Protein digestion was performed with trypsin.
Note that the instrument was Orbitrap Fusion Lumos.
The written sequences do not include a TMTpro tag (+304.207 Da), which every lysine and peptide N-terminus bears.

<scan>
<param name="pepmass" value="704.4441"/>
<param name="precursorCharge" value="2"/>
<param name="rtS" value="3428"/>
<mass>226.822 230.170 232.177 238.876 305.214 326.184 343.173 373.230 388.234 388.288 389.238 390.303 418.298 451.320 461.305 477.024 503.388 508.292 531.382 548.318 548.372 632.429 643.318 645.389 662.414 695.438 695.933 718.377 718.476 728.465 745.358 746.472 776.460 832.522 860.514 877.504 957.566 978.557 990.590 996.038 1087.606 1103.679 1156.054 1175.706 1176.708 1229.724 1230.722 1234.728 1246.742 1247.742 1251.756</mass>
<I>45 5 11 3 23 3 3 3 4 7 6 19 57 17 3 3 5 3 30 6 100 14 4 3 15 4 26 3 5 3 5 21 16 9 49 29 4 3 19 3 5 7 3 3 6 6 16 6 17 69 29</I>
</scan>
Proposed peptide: LLTNNPK 99%
Molecular formula: C51[13C]14H112N12[15N]4O17; Calculated mass: 1406.8742 Da; Explained intensity: 62%; Backbone bonds with an ion: 6 of 6; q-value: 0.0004; Measured neutral mass: 1406.874 Da
Peak identities: 548.37 y2, 418.30 b1, 860.51 b5, 531.38 b2, 877.50 y5, 695.93 precursor-NH3++, 305.21 whole tag, 746.47 b4, 990.59 y6, 390.30 a1, 451.32 y1, 776.46 y4, 662.41 y3, 632.43 b3, 832.52 a5, 503.39 a2, 718.48 a4, 695.44 precursor-H2O++, 957.57 b6, 645.39 y3-NH3, 728.47 b4-H2O